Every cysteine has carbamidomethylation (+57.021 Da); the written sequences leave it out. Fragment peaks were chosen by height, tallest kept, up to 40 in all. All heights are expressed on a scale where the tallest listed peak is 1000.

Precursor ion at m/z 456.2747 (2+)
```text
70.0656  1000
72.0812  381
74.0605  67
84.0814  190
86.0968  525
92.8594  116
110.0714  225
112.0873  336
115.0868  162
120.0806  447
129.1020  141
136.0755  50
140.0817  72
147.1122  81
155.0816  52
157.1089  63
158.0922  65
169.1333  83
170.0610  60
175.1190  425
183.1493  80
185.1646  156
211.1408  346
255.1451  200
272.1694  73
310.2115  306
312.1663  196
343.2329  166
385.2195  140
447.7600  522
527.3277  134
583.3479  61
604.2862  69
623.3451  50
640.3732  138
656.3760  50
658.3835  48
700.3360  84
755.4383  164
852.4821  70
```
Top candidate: RVEVVGPR
Reliability: high, 99%
Alternative assignments: n/a
Share of listed intensity explained: 53%; Backbone bonds with an ion: 6 of 7; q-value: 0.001; Observed mass: 910.535 Da; Order not fixed by the main ion series: none
Peaks accounted for:
```text
70.0656  1000 Imm-P
72.0812  381 Imm-V
74.0605  67 ?
84.0814  190 ?
86.0968  525 ?
92.8594  116 ?
110.0714  225 ?
112.0873  336 Imm-R-NH3
115.0868  162 ?
120.0806  447 ?
129.1020  141 ?
136.0755  50 ?
140.0817  72 ?
147.1122  81 ?
155.0816  52 internal-GP
157.1089  63 y1-H2O
158.0922  65 y1-NH3
169.1333  83 ?
170.0610  60 ?
175.1190  425 y1
183.1493  80 ?
185.1646  156 ?
211.1408  346 ?
255.1451  200 y2-NH3
272.1694  73 y2
310.2115  306 ?
312.1663  196 y3-NH3
343.2329  166 ?
385.2195  140 b3
447.7600  522 precursor-NH3²⁺
527.3277  134 y5
583.3479  61 b5
604.2862  69 ?
623.3451  50 b6-NH3
640.3732  138 b6
656.3760  50 y6
658.3835  48 ?
700.3360  84 ?
755.4383  164 y7
852.4821  70 ?
```

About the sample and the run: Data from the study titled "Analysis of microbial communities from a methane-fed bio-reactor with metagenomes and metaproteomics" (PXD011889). Experimental condition: organism: bioreactor microbial community (Methylocystis, Pseudoxanthomonas, Meiothermus); treatment: methane with selenate as electron acceptor. Digested with trypsin. MS/MS on Q Exactive Plus, fragmentation by HCD.